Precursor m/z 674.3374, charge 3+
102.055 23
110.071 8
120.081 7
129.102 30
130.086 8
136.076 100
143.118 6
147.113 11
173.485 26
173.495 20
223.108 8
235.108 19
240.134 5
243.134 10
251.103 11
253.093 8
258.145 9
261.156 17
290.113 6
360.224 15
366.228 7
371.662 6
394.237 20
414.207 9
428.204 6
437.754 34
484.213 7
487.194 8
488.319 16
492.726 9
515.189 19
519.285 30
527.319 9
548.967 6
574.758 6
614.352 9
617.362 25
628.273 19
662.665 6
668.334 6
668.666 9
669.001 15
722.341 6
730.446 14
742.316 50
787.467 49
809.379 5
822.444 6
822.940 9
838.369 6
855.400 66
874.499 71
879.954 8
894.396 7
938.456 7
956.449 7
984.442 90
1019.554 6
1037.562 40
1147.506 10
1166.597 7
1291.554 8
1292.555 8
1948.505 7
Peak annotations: [(102.06, "imm(E)"), (110.07, "imm(H)"), (120.08, "imm(F)"), (129.10, "y1-H2O"), (130.09, "y1-NH3"), (136.08, "imm(Y)"), (147.11, "y1"), (223.11, "YS-CO internal"), (235.11, "a2"), (240.13, "EK-H2O internal"), (243.13, "LE internal"), (251.10, "YS internal"), (253.09, "DH internal"), (258.15, "EK internal"), (261.16, "y2"), (360.22, "y3"), (371.66, "b6++"), (394.24, "y7++"), (428.20, "b7++"), (437.75, "y8++"), (484.21, "b8-NH3++"), (487.19, "a4"), (488.32, "y4"), (492.73, "b8++"), (515.19, "b4"), (519.29, "y9++"), (617.36, "y5"), (628.27, "b5"), (668.33, "prec-H2O+++"), (668.67, "prec-NH3+++"), (669.00, "prec-NH3+++ M+1"), (730.45, "y6"), (742.32, "b6"), (787.47, "y7"), (822.44, "y14++"), (822.94, "y14++ M+1"), (838.37, "b7-NH3"), (855.40, "b7"), (874.50, "y8"), (879.95, "y15++"), (956.45, "a8"), (984.44, "b8"), (1019.55, "y9-H2O"), (1037.56, "y9"), (1147.51, "b9"), (1166.60, "y10"), (1291.55, "b11"), (1292.56, "b11 M+1")]
Candidate sequences: {"DFDHINLEYSGLEKVNK": 0.99}
Mods: none
Molecular formula: C90H137N23O30
Monoisotopic mass: 2019.9902 Da
Precursor mass error: +0.1 ppm
Cleavages seen: 15 of 16

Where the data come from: Protease used: trypsin. Note that the data were acquired on Orbitrap Fusion with HCD fragmentation.